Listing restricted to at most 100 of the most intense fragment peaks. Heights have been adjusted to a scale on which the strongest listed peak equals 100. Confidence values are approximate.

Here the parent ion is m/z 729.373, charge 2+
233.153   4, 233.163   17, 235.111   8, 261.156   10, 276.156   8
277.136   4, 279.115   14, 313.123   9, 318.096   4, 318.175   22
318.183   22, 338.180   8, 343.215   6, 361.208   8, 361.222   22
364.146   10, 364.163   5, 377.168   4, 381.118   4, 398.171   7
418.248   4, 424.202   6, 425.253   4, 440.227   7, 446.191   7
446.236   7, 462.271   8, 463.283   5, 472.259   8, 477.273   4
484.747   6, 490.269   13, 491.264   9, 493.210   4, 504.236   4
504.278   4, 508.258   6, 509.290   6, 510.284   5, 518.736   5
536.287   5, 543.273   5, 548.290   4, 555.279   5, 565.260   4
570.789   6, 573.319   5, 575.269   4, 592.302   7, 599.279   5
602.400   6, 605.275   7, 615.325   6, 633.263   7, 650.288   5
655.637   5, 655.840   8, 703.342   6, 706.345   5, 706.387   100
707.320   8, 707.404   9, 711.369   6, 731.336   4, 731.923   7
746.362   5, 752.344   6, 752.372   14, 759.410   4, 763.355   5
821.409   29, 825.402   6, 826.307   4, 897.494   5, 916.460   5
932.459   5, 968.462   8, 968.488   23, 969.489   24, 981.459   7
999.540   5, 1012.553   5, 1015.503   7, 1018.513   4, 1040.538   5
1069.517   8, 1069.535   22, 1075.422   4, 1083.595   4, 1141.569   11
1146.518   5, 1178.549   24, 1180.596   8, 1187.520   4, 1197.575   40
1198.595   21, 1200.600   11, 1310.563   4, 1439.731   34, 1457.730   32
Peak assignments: y2 +YR at 338.180; y6 at 706.387; y7 +D at 821.409; y8 +F at 968.488; y8++ at 484.747; y9 +T at 1069.535; y10++ +A at 570.789; y11 +G at 1197.575; y12++ +L at 655.840; b2 +FL at 261.156; b3 +G at 318.183; b5 +AT at 490.269; b7 +FD at 752.372; y4-NH3 at 491.264; y5-NH3 at 592.302; b5-H2O at 472.259; b9-H2O at 932.459; a2 at 233.163; a5 at 462.271; y8 iso1 at 969.489
Sequence: FLGATFDPTGLYR
ID confidence: very strong, 99%
Formula: C69H100N16O19
Matched intensity: 39%
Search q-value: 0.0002
Protein match: Cysteine desulfhydrase/selenocysteine lyase (CCNA_02979, A0A0H3CDL2)
Protein positions: 272-284
Precursor neutral mass: 1456.731 Da
Residues whose order the peaks leave open: P8-L11, Y12-R13

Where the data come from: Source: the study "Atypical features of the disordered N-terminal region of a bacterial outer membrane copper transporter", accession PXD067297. This one is from Caulobacter vibrioides NA1000. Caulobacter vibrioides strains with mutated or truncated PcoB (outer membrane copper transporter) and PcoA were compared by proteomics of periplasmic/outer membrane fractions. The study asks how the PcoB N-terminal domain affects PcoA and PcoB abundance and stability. Conditions of this sample: strain: NA1000; medium: PYE. Proteolysis: trypsin. Source instrument: timsTOF Pro.